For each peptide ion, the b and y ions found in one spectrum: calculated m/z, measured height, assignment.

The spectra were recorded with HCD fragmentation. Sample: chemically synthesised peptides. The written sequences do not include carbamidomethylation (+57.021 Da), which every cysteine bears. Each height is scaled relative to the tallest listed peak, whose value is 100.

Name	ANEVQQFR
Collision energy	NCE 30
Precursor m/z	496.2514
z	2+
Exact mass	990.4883
m/z        height     ion
--------------------------------
175.119    11         y1
186.087    39         b2
289.656    2          y4++
315.130    31         b3
322.187    15         y2
339.190    1          y5++
414.198    4          b4
450.246    24         y3
460.733    1          y7++
578.305    100        y4
677.373    58         y5
806.416    51         y6
817.384    2          b7
920.458    2          y7

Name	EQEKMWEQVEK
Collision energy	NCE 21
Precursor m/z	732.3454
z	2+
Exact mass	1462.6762
m/z        height     ion
--------------------------------
147.113    46         y1
258.108    39         b2
276.155    54         y2
375.224    27         y3
387.151    23         b3
503.282    56         y4
515.246    19         b4
539.273    17         y8++
545.237    6          b8++
594.771    16         b9++
603.795    42         y9++
632.325    37         y5
646.286    36         b5
659.293    32         b10++
667.824    54         y10++
818.404    79         y6
832.366    22         b6
949.445    100        y7
961.408    33         b7
1077.540   53         y8
1089.467   6          b8
1188.535   35         b9
1206.582   50         y9
1317.578   45         b10

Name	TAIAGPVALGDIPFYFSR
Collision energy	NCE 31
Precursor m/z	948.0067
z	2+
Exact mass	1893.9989
m/z        height     ion
--------------------------------
173.092    20         b2
175.119    10         y1
262.151    8          y2
286.176    30         b3
357.213    9          b4
409.219    10         y3
414.235    6          b5
572.283    11         y4
610.356    11         b7
681.393    14         b8
741.393    7          y13++
816.404    72         y6
929.488    51         y7
1044.515   19         y8
1101.536   100        y9
1214.620   61         y10
1285.658   43         y11
1481.779   38         y13
1538.800   30         y14
1609.837   11         y15

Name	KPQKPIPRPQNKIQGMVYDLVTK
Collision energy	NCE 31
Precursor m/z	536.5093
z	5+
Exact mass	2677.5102
m/z        height     ion
--------------------------------
147.113    73         y1
226.155    24         b2
248.160    100        y2
346.726    21         b6++
347.229    60         y3
354.214    28         b3
369.705    33         y6++
460.313    55         y4
482.309    17         b4
571.009    26         b15+++
575.340    93         y5
614.689    26         b16+++
642.880    21         b11++
647.712    55         b17+++
663.031    94         y17+++
733.077    35         y19+++
738.403    97         y6
740.409    83         b19+++
837.472    43         y7
1025.534   26         y9

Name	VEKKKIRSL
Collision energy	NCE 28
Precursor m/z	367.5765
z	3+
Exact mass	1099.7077
m/z        height     ion
--------------------------------
229.118    19         b2
436.806    44         y7++
488.319    38         y4
501.327    100        y8++
616.414    46         y5
744.509    37         y6

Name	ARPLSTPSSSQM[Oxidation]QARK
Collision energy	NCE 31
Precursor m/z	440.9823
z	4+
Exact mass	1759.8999
m/z        height     ion
--------------------------------
147.113    14         y1
228.146    25         b2
263.161    6          b5++
303.214    6          y2
313.685    4          b6++
325.198    3          b3
374.251    14         y3
379.189    53         y10+++
389.205    3          y6++
432.721    18         y7++
438.282    60         b4
502.310    21         y4
519.753    77         y9++
525.314    48         b5
568.280    100        y10++
626.362    44         b6
649.345    13         y5
777.404    8          y6
864.436    6          y7
951.468    8          y8
1038.500   10         y9

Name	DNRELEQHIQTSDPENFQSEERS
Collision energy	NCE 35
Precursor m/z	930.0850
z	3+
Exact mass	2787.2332
m/z        height     ion
--------------------------------
230.077    2          b2
258.114    1          b4++
262.151    10         y2
379.177    2          b6++
386.178    5          b3
391.194    16         y3
443.207    5          b7++
511.736    100        b8++
515.221    5          b4
520.236    5          y4
568.278    29         b9++
607.268    14         y5
611.770    9          y10++
628.305    8          b5
632.307    36         b10++
682.831    4          b11++
726.347    8          b12++
735.327    11         y6
757.348    34         b6
783.861    27         b13++
832.387    1          b14++
882.395    12         y7
885.406    76         b7
896.908    2          b15++
952.424    2          y16++
953.930    2          b16++
996.438    15         y8
1022.465   23         b8
1125.481   4          y9
1135.549   11         b9
1222.533   60         y10
1263.608   2          b10
1337.560   4          y11
1424.592   4          y12
1525.640   3          y13

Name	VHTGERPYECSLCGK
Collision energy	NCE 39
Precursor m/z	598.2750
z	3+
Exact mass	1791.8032
m/z        height     ion
--------------------------------
147.113    42         y1
204.134    61         y2
237.135    100        b2
338.182    6          b3
364.165    66         y3
477.249    6          y4
557.239    3          y9++
564.281    8          y5
635.289    4          y10++
724.312    8          y6
728.321    11         y12++
778.845    29         y13++
853.354    5          y7
1016.418   3          y8
1113.470   7          y9